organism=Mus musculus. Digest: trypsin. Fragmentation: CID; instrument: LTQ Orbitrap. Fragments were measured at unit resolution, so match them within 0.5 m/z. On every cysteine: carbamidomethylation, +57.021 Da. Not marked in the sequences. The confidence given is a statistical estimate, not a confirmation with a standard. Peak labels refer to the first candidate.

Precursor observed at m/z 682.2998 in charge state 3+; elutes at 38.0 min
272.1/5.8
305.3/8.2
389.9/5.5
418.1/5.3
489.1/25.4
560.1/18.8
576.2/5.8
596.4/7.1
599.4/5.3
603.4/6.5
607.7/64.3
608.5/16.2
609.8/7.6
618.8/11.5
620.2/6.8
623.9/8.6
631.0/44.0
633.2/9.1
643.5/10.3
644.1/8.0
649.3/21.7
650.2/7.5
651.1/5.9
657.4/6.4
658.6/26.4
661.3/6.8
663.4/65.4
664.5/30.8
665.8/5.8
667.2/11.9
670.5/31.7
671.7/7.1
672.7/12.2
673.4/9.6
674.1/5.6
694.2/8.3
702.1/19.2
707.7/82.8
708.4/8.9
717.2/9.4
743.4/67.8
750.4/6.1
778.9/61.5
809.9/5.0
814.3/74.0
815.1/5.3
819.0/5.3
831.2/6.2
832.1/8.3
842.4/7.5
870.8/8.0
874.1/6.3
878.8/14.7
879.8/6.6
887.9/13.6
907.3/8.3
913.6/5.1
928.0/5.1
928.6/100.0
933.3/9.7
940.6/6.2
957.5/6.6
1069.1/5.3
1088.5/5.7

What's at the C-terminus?
Arginine, R.

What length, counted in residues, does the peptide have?
19 residues in total.

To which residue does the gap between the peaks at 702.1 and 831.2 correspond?
Difference 129.1, in line with glutamate (E) (residue mass 129.0).

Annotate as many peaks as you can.
y11++: 607.7
y12++ +E: 672.7
y13++ +A: 707.7
y14++ +A: 743.4
y15++ +A: 778.9
y16++ +A: 814.3
y17++ +L: 870.8
y18++ +D: 928.6
b3 +[+42.0106]-M[+15.9949]DL: 418.1
b4 +A: 489.1
b5 +A: 560.1
b6 +A: 631.0
b7 +A: 702.1
b8 +E: 831.2
y12-H2O++: 663.4
y14-H3PO4++: 694.2

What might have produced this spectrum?
[+42.0106]-M[+15.9949]DLAAAAEPGAGS[+79.9663]QHPEVR (near certain)

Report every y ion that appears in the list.
y11, y12, y13, y14, y15, y16, y17 and y18.

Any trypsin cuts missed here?
Count: 0.

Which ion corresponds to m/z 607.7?
The ion y11++ gives the peak at m/z 607.7; it corresponds to the last 11 residues (PGAGSQHPEVR), charge 2+.